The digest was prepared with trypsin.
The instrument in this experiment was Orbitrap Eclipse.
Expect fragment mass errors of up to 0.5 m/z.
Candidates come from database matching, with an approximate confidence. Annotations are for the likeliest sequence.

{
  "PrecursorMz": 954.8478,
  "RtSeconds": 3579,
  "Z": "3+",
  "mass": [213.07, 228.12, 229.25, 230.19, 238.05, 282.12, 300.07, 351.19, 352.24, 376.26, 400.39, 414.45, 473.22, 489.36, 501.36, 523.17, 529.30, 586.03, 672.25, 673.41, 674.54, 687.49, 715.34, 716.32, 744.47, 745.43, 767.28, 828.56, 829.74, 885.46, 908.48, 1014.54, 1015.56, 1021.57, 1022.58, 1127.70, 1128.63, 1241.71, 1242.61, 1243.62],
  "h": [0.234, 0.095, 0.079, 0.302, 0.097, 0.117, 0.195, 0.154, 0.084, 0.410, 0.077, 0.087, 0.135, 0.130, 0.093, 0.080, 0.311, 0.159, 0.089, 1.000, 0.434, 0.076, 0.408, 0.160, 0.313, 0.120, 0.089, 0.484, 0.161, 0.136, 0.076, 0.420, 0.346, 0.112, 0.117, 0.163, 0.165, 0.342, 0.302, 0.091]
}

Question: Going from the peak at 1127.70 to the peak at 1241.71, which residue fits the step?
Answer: The gap amounts to 114.01; the matching residue is asparagine (N) at residue mass 114.04.

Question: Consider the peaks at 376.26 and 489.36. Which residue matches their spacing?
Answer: The spacing comes out at 113.10. That corresponds to leucine or isoleucine (L/I), residue mass 113.08.

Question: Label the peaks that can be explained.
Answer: y1+ = 376.26; y2+ = 489.36; y4+ = 673.41; y5+ = 744.47; y7+ = 1021.57; b2+ = 400.39; b3+ = 529.30; b4+ = 715.34; b5+ = 828.56; b6+ = 885.46; b7+ = 1014.54; b8+ = 1127.70; b9+ = 1241.71; a3+ = 501.36; a4+ = 687.49; y4+ 13C = 674.54; b4+ 13C = 716.32; y5+ 13C = 745.43; b5+ 13C = 829.74; b7+ 13C = 1015.56; b9+ 13C = 1242.61

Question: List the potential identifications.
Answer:
  [TMT6plex]-GLEWIGEINPDSSTINYAPSLK[TMT6plex] (prob. 99%)

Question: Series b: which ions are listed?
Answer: b2, b3, b4, b5, b6, b7, b8 and b9.

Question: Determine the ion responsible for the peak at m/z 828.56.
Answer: That peak, m/z 828.56, is b5+: the first 5 residues (GLEWI), charge 1+.

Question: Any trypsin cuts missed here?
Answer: Missed cleavages: none.

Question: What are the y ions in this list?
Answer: y1, y2, y4, y5 and y7.